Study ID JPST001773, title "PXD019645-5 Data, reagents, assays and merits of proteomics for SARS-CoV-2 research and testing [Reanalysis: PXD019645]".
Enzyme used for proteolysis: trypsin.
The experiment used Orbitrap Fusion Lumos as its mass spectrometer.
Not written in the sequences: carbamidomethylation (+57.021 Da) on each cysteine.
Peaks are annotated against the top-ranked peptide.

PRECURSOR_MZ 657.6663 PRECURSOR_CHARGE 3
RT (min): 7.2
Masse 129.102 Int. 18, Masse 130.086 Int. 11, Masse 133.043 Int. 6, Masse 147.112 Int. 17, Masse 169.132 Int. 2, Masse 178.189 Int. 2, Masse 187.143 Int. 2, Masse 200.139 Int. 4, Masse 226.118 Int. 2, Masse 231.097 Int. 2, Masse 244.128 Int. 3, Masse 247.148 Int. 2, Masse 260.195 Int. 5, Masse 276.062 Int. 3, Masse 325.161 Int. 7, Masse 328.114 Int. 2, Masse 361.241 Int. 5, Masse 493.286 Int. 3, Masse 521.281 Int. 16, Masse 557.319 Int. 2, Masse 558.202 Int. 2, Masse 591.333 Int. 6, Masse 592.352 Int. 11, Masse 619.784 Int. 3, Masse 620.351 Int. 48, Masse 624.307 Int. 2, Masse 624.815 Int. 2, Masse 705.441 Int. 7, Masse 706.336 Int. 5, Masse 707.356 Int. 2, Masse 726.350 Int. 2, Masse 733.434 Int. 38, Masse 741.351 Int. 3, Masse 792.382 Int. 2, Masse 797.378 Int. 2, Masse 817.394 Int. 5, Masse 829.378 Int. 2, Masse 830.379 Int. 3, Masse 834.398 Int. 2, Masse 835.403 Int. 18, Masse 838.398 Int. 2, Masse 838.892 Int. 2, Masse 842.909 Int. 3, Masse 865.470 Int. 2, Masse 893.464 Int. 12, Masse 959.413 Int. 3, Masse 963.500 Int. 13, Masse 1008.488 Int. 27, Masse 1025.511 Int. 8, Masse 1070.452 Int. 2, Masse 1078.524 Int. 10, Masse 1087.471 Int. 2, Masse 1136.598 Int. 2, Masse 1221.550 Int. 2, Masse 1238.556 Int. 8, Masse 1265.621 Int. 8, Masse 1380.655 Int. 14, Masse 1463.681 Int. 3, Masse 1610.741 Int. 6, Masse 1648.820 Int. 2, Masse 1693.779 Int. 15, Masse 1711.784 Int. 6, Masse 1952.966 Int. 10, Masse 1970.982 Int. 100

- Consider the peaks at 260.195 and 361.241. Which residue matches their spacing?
  Subtraction gives 101.046, which matches the residue mass of threonine (T) (101.048).

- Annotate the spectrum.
  y1	147.11
y2	260.20
y3	361.24
y5	591.33
y7	835.40
y8	963.50
y9	1078.52
y10	1238.56
y10++	619.78
b3	325.16
b5	521.28
b6	620.35
b7	733.43
b8	893.46
b9	1008.49
b10	1136.60
b11	1265.62
b12	1380.66
b13++	741.35
b14	1610.74
b15	1711.78
y1-H2O	129.10
y1-NH3	130.09
y7-H2O	817.39
b11-H2O++	624.31
b13-H2O	1463.68
b15-H2O	1693.78
a5	493.29
a6	592.35
a7	705.44
a8	865.47
prec	1970.98
TE internal	231.10
DK internal	244.13
CD internal	276.06
imm(C(cam))	133.04
b11-H2O++ iso1	624.82

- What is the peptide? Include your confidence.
  [Gln->pyro-Glu]-QGRPVVICDKEDTETIK, probability 0.99

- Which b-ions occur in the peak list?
  b3, b5, b6, b7, b8, b9, b10, b11, b12, b13, b14 and b15.

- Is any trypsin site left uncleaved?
  The number of missed sites is 1: after K10.